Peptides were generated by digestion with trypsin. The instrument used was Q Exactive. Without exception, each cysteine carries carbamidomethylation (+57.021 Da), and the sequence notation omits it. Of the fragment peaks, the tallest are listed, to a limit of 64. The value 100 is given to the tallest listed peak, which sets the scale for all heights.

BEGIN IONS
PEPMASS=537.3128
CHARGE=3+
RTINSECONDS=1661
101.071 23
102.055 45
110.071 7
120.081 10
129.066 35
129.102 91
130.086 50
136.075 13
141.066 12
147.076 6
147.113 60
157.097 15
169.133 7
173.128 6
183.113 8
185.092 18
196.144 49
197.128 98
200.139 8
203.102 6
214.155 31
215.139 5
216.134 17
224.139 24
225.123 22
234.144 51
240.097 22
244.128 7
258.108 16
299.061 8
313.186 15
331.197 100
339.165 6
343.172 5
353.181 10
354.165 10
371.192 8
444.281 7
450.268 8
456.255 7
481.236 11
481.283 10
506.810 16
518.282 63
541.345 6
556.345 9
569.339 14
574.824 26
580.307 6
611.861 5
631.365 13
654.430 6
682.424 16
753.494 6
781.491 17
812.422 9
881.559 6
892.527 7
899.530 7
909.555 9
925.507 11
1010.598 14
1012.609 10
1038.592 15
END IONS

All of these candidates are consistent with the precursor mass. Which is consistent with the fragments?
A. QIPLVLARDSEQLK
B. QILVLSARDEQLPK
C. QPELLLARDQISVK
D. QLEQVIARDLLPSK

Choice D, QLEQVIARDLLPSK.

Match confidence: 99%
Ion assignments:
| m/z | ion |
|---|---|
| 147.113 | y1 |
| 234.144 | y2 |
| 331.197 | y3 |
| 444.281 | y4 |
| 899.530 | y8 |
| 450.268 | y8^2+ |
| 1012.609 | y9 |
| 506.810 | y9^2+ |
| 556.345 | y10^2+ |
| 371.192 | b3 |
| 129.102 | y1-H2O |
| 130.086 | y1-NH3 |
| 216.134 | y2-H2O |
| 313.186 | y3-H2O |
| 157.097 | y3-H2O^2+ |
| 611.861 | y11-NH3^2+ |
| 224.139 | b2-H2O |
| 225.123 | b2-NH3 |
| 353.181 | b3-H2O |
| 354.165 | b3-NH3 |
| 481.236 | b4-H2O |
| 580.307 | b5-H2O |
| 518.282 | b9-H2O^2+ |
| 574.824 | b10-H2O^2+ |
| 631.365 | b11-H2O^2+ |
| 101.071 | a1 |
| 214.155 | a2 |
| 185.092 | PS internal |
| 240.097 | EQ-H2O internal |
| 258.108 | EQ internal |
| 343.172 | ARD internal |
| 456.255 | IARD internal |
| 102.055 | imm(E) |